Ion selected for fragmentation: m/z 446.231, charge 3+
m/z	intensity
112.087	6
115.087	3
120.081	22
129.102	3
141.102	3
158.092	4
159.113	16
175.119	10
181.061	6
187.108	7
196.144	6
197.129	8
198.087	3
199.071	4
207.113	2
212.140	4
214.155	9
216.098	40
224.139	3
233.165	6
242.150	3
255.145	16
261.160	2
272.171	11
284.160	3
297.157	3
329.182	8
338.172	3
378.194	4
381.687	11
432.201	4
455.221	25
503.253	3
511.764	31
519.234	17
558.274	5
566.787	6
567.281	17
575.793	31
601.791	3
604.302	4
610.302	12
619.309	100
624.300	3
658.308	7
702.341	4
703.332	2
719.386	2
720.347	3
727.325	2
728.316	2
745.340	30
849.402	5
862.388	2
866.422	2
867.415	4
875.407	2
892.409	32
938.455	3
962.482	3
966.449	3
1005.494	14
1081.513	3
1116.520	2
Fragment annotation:
175.12,y1 +R
272.17,y2 +P
432.20,y3 +C(+57.02)
519.23,y4 +S
338.17,y5²⁺ +R
381.69,y6²⁺ +S
455.22,y7²⁺ +F
511.76,y8²⁺ +L
575.79,y9²⁺ +Q
619.31,y10²⁺ +S
187.11,b2 +VS
158.09,y1-NH3
255.15,y2-NH3
658.31,y5-NH3
745.34,y6-NH3
892.41,y7-NH3
1005.49,y8-NH3
503.25,y8-NH3²⁺
566.79,y9-H2O²⁺
567.28,y9-NH3²⁺
610.30,y10-H2O²⁺
297.16,b3-H2O
159.11,a2
198.09,int. SQ-H2O
214.16,int. QL-CO
216.10,int. SQ
233.17,int. LF-CO
242.15,int. QL
261.16,int. LF
329.18,int. SQL
112.09,immonium R-NH3
120.08,immonium F
Candidate: VSQLFSRSC(+57.02)PR (0.99)
Explained intensity: 82%
Bonds covered: 10 of 10
Residues whose order the peaks leave open: none

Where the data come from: Sample details: run type: standard. Acquired with HCD fragmentation. No biological sample was used; the peptides were synthesised.